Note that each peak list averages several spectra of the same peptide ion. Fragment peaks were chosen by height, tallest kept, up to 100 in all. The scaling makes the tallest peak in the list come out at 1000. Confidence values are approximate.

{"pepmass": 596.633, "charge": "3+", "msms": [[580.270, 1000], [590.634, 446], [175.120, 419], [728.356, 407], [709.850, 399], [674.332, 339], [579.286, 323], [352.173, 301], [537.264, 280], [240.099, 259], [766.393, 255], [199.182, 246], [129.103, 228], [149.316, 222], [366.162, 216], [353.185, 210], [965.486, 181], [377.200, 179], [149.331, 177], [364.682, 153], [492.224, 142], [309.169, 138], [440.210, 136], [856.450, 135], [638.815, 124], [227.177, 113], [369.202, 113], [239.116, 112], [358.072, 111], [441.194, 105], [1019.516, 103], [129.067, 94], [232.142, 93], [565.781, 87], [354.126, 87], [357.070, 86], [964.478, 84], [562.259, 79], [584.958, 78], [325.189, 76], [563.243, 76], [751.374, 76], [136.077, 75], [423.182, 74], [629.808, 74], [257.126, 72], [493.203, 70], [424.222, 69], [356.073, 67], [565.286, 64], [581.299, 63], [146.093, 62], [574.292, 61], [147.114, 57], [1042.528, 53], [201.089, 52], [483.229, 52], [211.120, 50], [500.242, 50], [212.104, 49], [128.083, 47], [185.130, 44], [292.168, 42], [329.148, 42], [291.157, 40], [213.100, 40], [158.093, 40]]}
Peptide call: QQLAAEQYKHVDMAR (99%)
Molecular formula: C76H122N24O24S
Intensity explained: 45%
Cleavages seen: 11 of 14
Source protein: Chromosome partition protein MukB (mukB, P22523)
Location: 300-314
Species: Escherichia coli
Order taken from the database: H10-V11, M13-A14
Fragment ions: {"136.077": "Imm-Y", "158.093": "y1-17", "175.120": "y1", "185.130": "LA internal", "201.089": "AE internal", "239.116": "b2-18", "240.099": "b2-17", "257.126": "b2", "292.168": "YK internal", "329.148": "AEQ internal", "353.185": "b3-17", "364.682": "y6^2", "377.200": "y3", "424.222": "b4-17", "492.224": "y4", "565.286": "y9-18^2", "565.781": "y9-17^2", "574.292": "y9^2", "590.634": "p-18^3", "629.808": "y10-18^2", "638.815": "y10^2", "674.332": "y11^2", "709.850": "y12^2", "728.356": "y6", "751.374": "b7-18", "766.393": "y13^2", "856.450": "y7", "1019.516": "y8"}

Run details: The analysed material came from Escherichia coli. Which fragmentation method? HCD.